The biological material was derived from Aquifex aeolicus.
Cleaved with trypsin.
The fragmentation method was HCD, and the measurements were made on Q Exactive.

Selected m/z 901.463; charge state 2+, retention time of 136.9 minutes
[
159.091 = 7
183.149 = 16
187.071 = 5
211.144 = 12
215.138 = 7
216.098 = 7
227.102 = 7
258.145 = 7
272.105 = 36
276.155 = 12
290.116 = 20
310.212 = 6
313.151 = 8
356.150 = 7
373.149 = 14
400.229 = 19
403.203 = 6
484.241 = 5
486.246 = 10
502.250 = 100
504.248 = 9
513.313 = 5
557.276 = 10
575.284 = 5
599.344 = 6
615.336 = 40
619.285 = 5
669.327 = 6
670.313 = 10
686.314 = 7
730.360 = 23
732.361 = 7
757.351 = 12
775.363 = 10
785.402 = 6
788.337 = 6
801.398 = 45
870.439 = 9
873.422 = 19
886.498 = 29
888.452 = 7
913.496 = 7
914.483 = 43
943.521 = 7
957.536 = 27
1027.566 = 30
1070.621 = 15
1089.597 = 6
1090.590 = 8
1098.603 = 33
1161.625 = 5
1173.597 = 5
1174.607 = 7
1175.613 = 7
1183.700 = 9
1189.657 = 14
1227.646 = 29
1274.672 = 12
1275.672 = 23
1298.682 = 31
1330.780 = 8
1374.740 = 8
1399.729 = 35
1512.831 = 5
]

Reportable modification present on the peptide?
None to report.

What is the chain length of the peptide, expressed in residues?
Number of residues: 17.

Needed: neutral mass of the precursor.
1800.911 Da, i.e. (m/z − 1.00728) × 2.

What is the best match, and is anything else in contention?
GTMLTAEALIADLPEEK (prob. 0.99)

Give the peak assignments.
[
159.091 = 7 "unassigned"
183.149 = 16 "internal LP-28"
187.071 = 5 "internal AD"
211.144 = 12 "internal LP"
215.138 = 7 "internal LT"
216.098 = 7 "unassigned"
227.102 = 7 "internal PE"
258.145 = 7 "y2-18"
272.105 = 36 "b3-18"
276.155 = 12 "y2"
290.116 = 20 "b3"
310.212 = 6 "unassigned"
313.151 = 8 "unassigned"
356.150 = 7 "unassigned"
373.149 = 14 "unassigned"
400.229 = 19 "unassigned"
403.203 = 6 "b4"
484.241 = 5 "y4-18"
486.246 = 10 "unassigned"
502.250 = 100 "y4"
504.248 = 9 "b5"
513.313 = 5 "unassigned"
557.276 = 10 "b6-18"
575.284 = 5 "b6"
599.344 = 6 "unassigned"
615.336 = 40 "y5"
619.285 = 5 "unassigned"
669.327 = 6 "unassigned"
670.313 = 10 "unassigned"
686.314 = 7 "b7-18"
730.360 = 23 "y6"
732.361 = 7 "unassigned"
757.351 = 12 "b8-18"
775.363 = 10 "b8"
785.402 = 6 "unassigned"
788.337 = 6 "unassigned"
801.398 = 45 "y7"
870.439 = 9 "b9-18"
873.422 = 19 "unassigned"
886.498 = 29 "unassigned"
888.452 = 7 "b9"
913.496 = 7 "unassigned"
914.483 = 43 "y8"
943.521 = 7 "unassigned"
957.536 = 27 "unassigned"
1027.566 = 30 "y9"
1070.621 = 15 "unassigned"
1089.597 = 6 "unassigned"
1090.590 = 8 "unassigned"
1098.603 = 33 "y10"
1161.625 = 5 "unassigned"
1173.597 = 5 "unassigned"
1174.607 = 7 "unassigned"
1175.613 = 7 "unassigned"
1183.700 = 9 "unassigned"
1189.657 = 14 "unassigned"
1227.646 = 29 "y11"
1274.672 = 12 "unassigned"
1275.672 = 23 "unassigned"
1298.682 = 31 "y12"
1330.780 = 8 "unassigned"
1374.740 = 8 "unassigned"
1399.729 = 35 "y13"
1512.831 = 5 "unassigned"
]

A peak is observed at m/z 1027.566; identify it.
Ion y9 is the peak at m/z 1027.566: the last 9 residues (LIADLPEEK), charge 1+.

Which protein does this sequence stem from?
Chaperonin GroEL (groEL, O67943), residues 516 to 532.

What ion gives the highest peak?
m/z 502.250 represents y4, namely the last 4 residues (PEEK), charge 1+.